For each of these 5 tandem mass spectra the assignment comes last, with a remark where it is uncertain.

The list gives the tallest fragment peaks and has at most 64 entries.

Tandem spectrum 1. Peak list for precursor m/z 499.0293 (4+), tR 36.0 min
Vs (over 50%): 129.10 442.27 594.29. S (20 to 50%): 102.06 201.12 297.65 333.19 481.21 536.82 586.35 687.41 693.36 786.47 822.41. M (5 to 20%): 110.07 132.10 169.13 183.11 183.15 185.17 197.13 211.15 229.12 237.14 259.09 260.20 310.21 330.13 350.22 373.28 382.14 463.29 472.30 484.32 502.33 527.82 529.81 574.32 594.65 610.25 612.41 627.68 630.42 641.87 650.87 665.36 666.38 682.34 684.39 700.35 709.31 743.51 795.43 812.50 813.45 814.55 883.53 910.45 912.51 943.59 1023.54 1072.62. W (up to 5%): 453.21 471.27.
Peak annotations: y1+ +I = 132.10 | y2+ +K = 260.20 | y3+ +I = 373.28 | y4+ +E = 502.33 | y5+ +K = 630.42 | y6+ +L = 743.51 | y8+ +EA = 943.59 | y8++ = 472.30 | y9+ +E = 1072.62 | y9++ = 536.82 | y10++ +V = 586.35 | y11++ +E = 650.87 | b3+ +IVH = 350.22 | b5+ +ED = 594.29 | b5++ = 297.65 | b6+ +V = 693.36 | b7+ +E = 822.41 | b12++ = 682.34 | y4-H2O+ = 484.32 | y5-H2O+ = 612.41 | y8-H2O++ = 463.29 | y9-H2O++ = 527.82 | y11-H2O++ = 641.87 | y14-H2O++ = 813.45 | a2+ = 185.17 | a6+ = 665.36 | int(VE-CO) = 201.12 | int(VE) = 229.12 | int(VH) = 237.14 | int(EE) = 259.09 | int(EEA) = 330.13 | int(HED) = 382.14 | int(EALK) = 442.27 | int(VHED) = 481.21 | immonium E = 102.06 | immonium H = 110.07
Leading candidate: IVHEDVEVEEALKEIKI
P(correct): 0.99
Calculated monoisotopic mass: 1992.0779 Da
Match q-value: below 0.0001
Species: Methanococcus maripaludis

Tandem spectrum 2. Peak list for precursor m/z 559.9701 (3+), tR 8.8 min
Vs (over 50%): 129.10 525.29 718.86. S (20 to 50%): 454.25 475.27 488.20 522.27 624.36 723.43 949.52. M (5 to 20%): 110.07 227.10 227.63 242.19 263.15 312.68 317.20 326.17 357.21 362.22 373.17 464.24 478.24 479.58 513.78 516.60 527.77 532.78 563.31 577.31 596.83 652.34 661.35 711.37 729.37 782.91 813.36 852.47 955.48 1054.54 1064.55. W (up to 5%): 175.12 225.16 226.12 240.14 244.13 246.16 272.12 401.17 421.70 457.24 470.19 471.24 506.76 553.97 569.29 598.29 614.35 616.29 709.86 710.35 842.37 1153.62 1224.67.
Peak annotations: y1+ +R = 175.12 | y2+ +A = 246.16 | y3+ +A = 317.20 | y4+ +H = 454.25 | y4++ = 227.63 | y5+ +A = 525.29 | y5++ = 263.15 | y6+ +V = 624.36 | y6++ = 312.68 | y7+ +V = 723.43 | y7++ = 362.22 | y8+ +E = 852.47 | y9+ +P = 949.52 | y9++ = 475.27 | y10+ +D = 1064.55 | y10++ = 532.78 | y11++ +K = 596.83 | y12++ +E = 661.35 | y13++ +D = 718.86 | y13+++ = 479.58 | y14++ +K = 782.91 | y14+++ = 522.27 | b2+ +IK = 242.19 | b3+ +D = 357.21 | b5+ +EK = 614.35 | b6+ +D = 729.37 | b8+ +PE = 955.48 | b8++ = 478.24 | b9+ +V = 1054.54 | b9++ = 527.77 | b10+ +V = 1153.62 | b10++ = 577.31 | y12-H2O++ = 652.34 | y13-H2O++ = 709.86 | y13-NH3++ = 710.35 | b2-NH3+ = 225.16 | b6-H2O+ = 711.37 | prec-H2O+++ = 553.97 | int(PE) = 227.10 | int(KD) = 244.13 | int(PEV) = 326.17 | int(KDE) = 373.17 | int(DEKD) = 488.20 | immonium H = 110.07
Leading candidate: IKDEKDPEVVAHAAR
P(correct): 0.99
Calculated monoisotopic mass: 1676.8846 Da
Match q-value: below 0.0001
Species: Methanococcus maripaludis

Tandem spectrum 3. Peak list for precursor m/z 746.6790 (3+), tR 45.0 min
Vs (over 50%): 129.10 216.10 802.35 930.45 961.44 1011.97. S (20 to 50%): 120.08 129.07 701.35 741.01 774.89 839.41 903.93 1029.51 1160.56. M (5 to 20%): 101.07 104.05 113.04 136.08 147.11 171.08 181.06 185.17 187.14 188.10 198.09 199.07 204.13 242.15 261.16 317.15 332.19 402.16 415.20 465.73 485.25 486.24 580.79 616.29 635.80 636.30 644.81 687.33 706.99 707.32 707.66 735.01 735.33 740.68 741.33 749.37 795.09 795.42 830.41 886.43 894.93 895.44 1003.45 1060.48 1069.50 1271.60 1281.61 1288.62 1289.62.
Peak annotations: y1+ +K = 147.11 | y2+ +G = 204.13 | y3+ +G = 261.16 | y4+ +A = 332.19 | y6+ +M[Oxidation]H = 616.29 | y7+ +A = 687.33 | y8+ +D = 802.35 | y9+ +K = 930.45 | y9++ = 465.73 | y10+ +V = 1029.51 | y11+ +M = 1160.56 | y11++ = 580.79 | y12+ +Q = 1288.62 | y12++ = 644.81 | y13++ +L = 701.35 | y14++ +F = 774.89 | y15++ +E = 839.41 | y16++ +E = 903.93 | y17++ +D = 961.44 | y18++ +T = 1011.97 | b2+ +TN = 216.10 | b3+ +T = 317.15 | y1-H2O+ = 129.10 | y12-NH3+ = 1271.60 | y12-H2O++ = 635.80 | y12-NH3++ = 636.30 | y15-H2O++ = 830.41 | y16-H2O++ = 894.93 | y18-NH3++ = 1003.45 | y19-NH3++ = 1060.48 | b2-H2O+ = 198.09 | b2-NH3+ = 199.07 | a2+ = 188.10 | prec-H2O+++ = 740.68 | prec-NH3+++ = 741.01 | int(AG) = 129.07 | int(LQ) = 242.15 | immonium Q = 101.07 | immonium M = 104.05 | immonium F = 120.08 | y12+ 13C = 1289.62
Leading candidate: TNTDEEFLQMVKDAM[Oxidation]HAGGK
P(correct): 0.95
Calculated monoisotopic mass: 2237.0093 Da
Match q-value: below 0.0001
Species: Methanococcus maripaludis

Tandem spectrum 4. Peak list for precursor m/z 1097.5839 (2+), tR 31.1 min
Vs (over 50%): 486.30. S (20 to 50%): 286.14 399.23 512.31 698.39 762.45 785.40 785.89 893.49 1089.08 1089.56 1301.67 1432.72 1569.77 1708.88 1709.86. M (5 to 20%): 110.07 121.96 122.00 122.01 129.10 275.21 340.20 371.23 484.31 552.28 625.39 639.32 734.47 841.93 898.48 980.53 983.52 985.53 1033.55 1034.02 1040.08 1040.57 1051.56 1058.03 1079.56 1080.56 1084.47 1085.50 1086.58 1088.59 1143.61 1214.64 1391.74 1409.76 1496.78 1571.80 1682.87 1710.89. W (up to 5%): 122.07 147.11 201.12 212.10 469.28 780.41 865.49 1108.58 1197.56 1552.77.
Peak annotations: y1+ +K = 147.11 | y2+ +K = 275.21 | y4+ +PN = 486.30 | y6+ +PD = 698.39 | y9+ +SIS = 985.53 | y10+ +T = 1086.58 | y11+ +G = 1143.61 | y12+ +A = 1214.64 | y13+ +S = 1301.67 | y14+ +M = 1432.72 | y15+ +H = 1569.77 | y16+ +I = 1682.87 | y16++ = 841.93 | y17++ +I = 898.48 | y19++ +GL = 983.52 | y20++ +I = 1040.08 | b3+ +DIG = 286.14 | b4+ +L = 399.23 | b5+ +I = 512.31 | b6+ +I = 625.39 | b7+ +H = 762.45 | b8+ +M = 893.49 | b9+ +S = 980.53 | b10+ +A = 1051.56 | b11+ +G = 1108.58 | b14+ +TSI = 1409.76 | b15+ +S = 1496.78 | b17+ +PD = 1708.88 | y1-H2O+ = 129.10 | y4-NH3+ = 469.28 | y15-NH3+ = 1552.77 | b10-H2O+ = 1033.55 | b14-H2O+ = 1391.74 | a2+ = 201.12 | a4+ = 371.23 | a5+ = 484.31 | a8+ = 865.49 | prec-H2O++ = 1088.59 | prec-NH3++ = 1089.08 | int(PN) = 212.10 | int(PNK) = 340.20 | int(PDPNK) = 552.28 | immonium H = 110.07
Leading candidate: DIGLIIHMSAGTSISPDPNKK
P(correct): 0.50
Could also be: DIGLIIHMSAGTSLSPDPNKK 0.50

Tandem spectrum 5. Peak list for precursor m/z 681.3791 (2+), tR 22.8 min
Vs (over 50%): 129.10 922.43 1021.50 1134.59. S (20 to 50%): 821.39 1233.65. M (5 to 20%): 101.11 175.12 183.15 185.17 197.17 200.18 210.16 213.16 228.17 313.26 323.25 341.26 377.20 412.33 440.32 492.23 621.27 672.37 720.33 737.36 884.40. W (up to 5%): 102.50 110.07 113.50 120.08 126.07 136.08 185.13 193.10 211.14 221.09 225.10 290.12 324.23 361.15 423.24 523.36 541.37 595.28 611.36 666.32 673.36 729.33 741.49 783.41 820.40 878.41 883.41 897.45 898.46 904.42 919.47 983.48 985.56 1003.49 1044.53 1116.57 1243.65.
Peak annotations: y1+ +R = 175.12 | y3+ +AM = 377.20 | y4+ +D = 492.23 | y5+ +E = 621.27 | y6+ +V = 720.33 | y7+ +T = 821.39 | y8+ +T = 922.43 | y9+ +V = 1021.50 | y10+ +I = 1134.59 | y11+ +V = 1233.65 | b2+ +KV = 228.17 | b3+ +I = 341.26 | b4+ +V = 440.32 | b5+ +T = 541.37 | b7+ +TV = 741.49 | b9+ +ED = 985.56 | y8-H2O+ = 904.42 | y9-H2O+ = 1003.49 | y10-H2O+ = 1116.57 | b2-H2O+ = 210.16 | b2-NH3+ = 211.14 | b3-H2O+ = 323.25 | b3-NH3+ = 324.23 | b5-H2O+ = 523.36 | a1+ = 101.11 | a2+ = 200.18 | a3+ = 313.26 | a4+ = 412.33 | prec-H2O++ = 672.37 | int(VI-CO) = 185.17 | int(VI) = 213.16
Leading candidate: KVIVTTVEDAMR
P(correct): 0.99
Calculated monoisotopic mass: 1360.7384 Da
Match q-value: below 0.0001
Species: Methanococcus maripaludis

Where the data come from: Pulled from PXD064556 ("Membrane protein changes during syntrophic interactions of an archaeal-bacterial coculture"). Species in the dataset: Nitratidesulfovibrio vulgaris str. Hildenborough and Methanococcus maripaludis S2. The proteins were cleaved with trypsin. MS2 spectra: HCD, acquired on Orbitrap Exploris 480.